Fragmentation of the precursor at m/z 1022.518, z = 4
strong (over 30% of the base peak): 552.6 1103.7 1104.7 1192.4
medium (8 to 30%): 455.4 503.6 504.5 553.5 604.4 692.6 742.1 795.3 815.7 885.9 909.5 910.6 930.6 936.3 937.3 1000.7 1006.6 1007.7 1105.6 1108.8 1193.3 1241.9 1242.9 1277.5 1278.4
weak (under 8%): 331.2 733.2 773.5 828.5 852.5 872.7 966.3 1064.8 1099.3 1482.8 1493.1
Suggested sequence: RQAFTPSSTM[+15.9949]MEVFLQEKSPAVATSTAAPPPPSSPLPSK
Estimated probability: 50%
Other possibilities: RQAFTPSSTMM[+15.9949]EVFLQEKSPAVATSTAAPPPPSSPLPSK, 40%
These differ only in where the modification sits.
Fragment ions for the leading candidate:
m/z 331.2: y3
m/z 909.5: y9
m/z 455.4: y9^2
m/z 1006.6: y10
m/z 1103.7: y11
m/z 552.6: y11^2
m/z 937.3: y20^2
m/z 604.4: b5
m/z 692.6: b12^2
m/z 1482.8: b13
m/z 742.1: b13^2
m/z 815.7: b14^2
m/z 936.3: b16^2
m/z 1000.7: b17^2
m/z 1064.8: b18^2
m/z 1192.4: b21^2
m/z 795.3: b21^3
m/z 1241.9: b22^2
m/z 828.5: b22^3
m/z 1277.5: b23^2
m/z 885.9: b24^3
m/z 1493.1: b28^2
m/z 1099.3: b19-H2O^2
m/z 910.6: y9 M+1
m/z 1007.7: y10 M+1
m/z 1104.7: y11 M+1

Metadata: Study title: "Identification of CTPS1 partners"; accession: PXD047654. Species sampled: Homo sapiens. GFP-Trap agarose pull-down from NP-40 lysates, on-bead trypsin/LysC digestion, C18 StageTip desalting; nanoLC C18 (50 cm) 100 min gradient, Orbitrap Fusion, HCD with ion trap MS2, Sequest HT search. Sample conditions: strain: HEK293T; material: cells; extract: GFP-Trap immunoprecipitate, on-bead tryptic digest. Digestion was done with trypsin. Acquisition details: instrument Orbitrap Fusion, fragmentation HCD. MS2 resolution: low (0.5 m/z tolerance).